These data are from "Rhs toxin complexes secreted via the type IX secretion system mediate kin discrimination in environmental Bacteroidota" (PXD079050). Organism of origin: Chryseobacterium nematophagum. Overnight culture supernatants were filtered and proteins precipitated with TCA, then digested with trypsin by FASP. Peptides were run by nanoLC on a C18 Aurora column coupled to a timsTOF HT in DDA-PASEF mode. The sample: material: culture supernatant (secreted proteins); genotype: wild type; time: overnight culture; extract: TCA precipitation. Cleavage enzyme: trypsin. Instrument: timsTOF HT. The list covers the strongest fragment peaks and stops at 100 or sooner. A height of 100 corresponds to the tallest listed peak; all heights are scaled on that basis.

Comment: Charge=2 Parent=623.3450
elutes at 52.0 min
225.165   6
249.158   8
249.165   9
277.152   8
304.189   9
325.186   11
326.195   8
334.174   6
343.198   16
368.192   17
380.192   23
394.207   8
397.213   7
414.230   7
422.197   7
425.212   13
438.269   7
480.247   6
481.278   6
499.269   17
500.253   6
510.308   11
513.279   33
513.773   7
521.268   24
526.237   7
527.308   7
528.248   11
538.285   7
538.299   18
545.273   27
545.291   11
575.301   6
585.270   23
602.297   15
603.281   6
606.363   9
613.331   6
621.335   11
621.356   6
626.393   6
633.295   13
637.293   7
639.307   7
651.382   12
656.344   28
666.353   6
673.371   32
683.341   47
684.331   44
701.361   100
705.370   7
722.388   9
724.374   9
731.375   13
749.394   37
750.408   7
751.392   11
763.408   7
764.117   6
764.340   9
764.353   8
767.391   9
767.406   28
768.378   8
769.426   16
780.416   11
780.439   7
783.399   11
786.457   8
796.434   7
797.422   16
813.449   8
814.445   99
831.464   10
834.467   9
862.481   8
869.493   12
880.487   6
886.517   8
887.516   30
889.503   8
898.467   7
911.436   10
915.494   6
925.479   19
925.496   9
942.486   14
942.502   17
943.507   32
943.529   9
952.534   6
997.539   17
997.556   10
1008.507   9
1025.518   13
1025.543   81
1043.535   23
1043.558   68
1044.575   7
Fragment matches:
y3 304.189
b2 277.152
b3 334.174
b5 545.273
b6 602.297
b7 701.361
b8 814.445
b9 942.502
b10 1043.558
y4-H2O 414.230
y6-H2O 626.393
b5-NH3 528.248
b6-NH3 585.270
b7-H2O 683.341
b7-NH3 684.331
b8-H2O 796.434
b8-NH3 797.422
b9-NH3 925.479
b10-H2O 1025.543
a2 249.158
a7 673.371
internal LQT-H2O 325.186
internal LQT 343.198
internal PNGV 368.192
internal PNGVL 481.278
Assignment: YLGPNGVLQTLA
Estimated confidence: 50%
Could also be: YIGPNGVLQTLA, probability 50%
Observed mass: 1244.675 Da